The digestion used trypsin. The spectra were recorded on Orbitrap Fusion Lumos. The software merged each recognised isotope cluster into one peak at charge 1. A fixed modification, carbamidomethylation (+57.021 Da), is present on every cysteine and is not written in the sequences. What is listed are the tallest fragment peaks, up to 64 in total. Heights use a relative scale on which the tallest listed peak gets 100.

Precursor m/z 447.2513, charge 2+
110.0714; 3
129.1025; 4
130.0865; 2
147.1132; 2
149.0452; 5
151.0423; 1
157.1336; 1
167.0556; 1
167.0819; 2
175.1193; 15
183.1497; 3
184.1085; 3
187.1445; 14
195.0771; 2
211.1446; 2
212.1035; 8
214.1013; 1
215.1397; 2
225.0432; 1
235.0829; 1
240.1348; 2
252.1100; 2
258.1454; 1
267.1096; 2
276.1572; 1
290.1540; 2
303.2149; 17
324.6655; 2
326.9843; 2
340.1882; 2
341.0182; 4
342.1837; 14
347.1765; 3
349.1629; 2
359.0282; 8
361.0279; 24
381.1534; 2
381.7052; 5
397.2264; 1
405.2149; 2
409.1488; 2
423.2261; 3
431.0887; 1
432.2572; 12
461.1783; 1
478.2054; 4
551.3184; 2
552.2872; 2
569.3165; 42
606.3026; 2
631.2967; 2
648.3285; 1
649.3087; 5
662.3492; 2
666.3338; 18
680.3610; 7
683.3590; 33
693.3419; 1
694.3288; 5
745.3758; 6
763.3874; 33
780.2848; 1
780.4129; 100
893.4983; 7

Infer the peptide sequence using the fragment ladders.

For precursor m/z 447.2513 and charge 2+: neutral mass 892.488 Da.

y series read C-terminus first; origin at water plus a proton (19.018):
y1 175.1193: +156.1015 = R
y2 303.2149: +128.0956 = K
y3 432.2572: +129.0423 = E
y4 569.3165: +137.0593 = H
y5 683.3590: +114.0425 = N
y6 780.4129: +97.0539 = P
Delta mass, final y ion to intact peptide (MH+): 113.08 = L/I

The spectrum is assigned to IPNHEKR, calculated mass 892.488 Da. Telling L from I takes more than these masses.

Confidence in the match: very strong
Peaks accounted for: 110.0714 -> imm(H) | 175.1193 -> y(1)+ | 183.1497 -> a(2)+ | 184.1085 -> PN-CO internal | 211.1446 -> b(2)+ | 212.1035 -> PN internal | 240.1348 -> EK-H2O internal | 252.1100 -> NH internal | 258.1454 -> EK internal | 267.1096 -> HE internal | 276.1572 -> y(4)-H2O++ | 303.2149 -> y(2)+ | 342.1837 -> y(5)++ | 349.1629 -> PNH internal | 381.1534 -> NHE internal | 381.7052 -> y(6)-H2O++ | 432.2572 -> y(3)+ | 478.2054 -> PNHE internal | 552.2872 -> y(4)-NH3+ | 569.3165 -> y(4)+ | 606.3026 -> PNHEK internal | 666.3338 -> y(5)-NH3+ | 683.3590 -> y(5)+ | 763.3874 -> y(6)-NH3+ | 780.4129 -> y(6)+ | 893.4983 -> parent+